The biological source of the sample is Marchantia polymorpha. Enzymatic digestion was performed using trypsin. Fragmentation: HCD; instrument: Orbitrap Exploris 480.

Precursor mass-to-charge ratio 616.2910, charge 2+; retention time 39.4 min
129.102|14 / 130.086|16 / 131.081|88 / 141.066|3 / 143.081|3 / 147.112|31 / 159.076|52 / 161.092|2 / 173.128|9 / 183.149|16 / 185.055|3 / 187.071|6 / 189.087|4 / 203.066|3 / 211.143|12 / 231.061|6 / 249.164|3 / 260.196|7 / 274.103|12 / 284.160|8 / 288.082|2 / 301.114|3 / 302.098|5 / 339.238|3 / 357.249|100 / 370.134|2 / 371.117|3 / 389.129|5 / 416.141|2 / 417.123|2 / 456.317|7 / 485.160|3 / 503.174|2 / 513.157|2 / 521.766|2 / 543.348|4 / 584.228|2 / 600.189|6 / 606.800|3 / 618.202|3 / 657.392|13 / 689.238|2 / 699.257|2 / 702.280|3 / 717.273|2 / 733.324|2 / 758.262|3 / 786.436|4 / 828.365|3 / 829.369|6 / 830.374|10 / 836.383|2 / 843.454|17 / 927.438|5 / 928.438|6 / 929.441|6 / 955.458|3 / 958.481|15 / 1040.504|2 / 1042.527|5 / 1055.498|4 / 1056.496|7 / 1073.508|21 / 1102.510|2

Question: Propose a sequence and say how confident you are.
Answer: SADDGENSVPIK
Conf.: secure, 99%

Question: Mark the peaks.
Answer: 129.102: y_1-H2O; 130.086: y_1-NH3; 131.081: a_2; 141.066: b_2-H2O; 147.112: y_1; 159.076: b_2; 183.149: internal PI-CO; 187.071: internal AD; 203.066: internal DD-CO; 211.143: internal PI; 231.061: internal DD; 260.196: y_2; 274.103: b_3; 284.160: internal SVP; 288.082: internal DDG; 301.114: internal GEN; 302.098: internal ADD; 339.238: y_3-H2O; 357.249: y_3; 371.117: b_4-H2O; 389.129: b_4; 416.141: internal DGEN; 417.123: internal DDGE; 456.317: y_4; 543.348: y_5; 657.392: y_6; 689.238: b_7; 758.262: b_8-H2O; 786.436: y_7; 843.454: y_8; 958.481: y_9; 1055.498: y_10-H2O; 1073.508: y_10

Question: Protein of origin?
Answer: EVE domain-containing protein (Mp_5g17020, A0AAF6BJ77), residues 229 to 240 (not unique: other genes encoding it, 1).

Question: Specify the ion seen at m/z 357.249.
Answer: For m/z 357.249, the assignment is y_3: the last 3 residues (PIK), charge 1+.

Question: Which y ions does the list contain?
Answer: y1, y2, y3, y4, y5, y6, y7, y8, y9 and y10.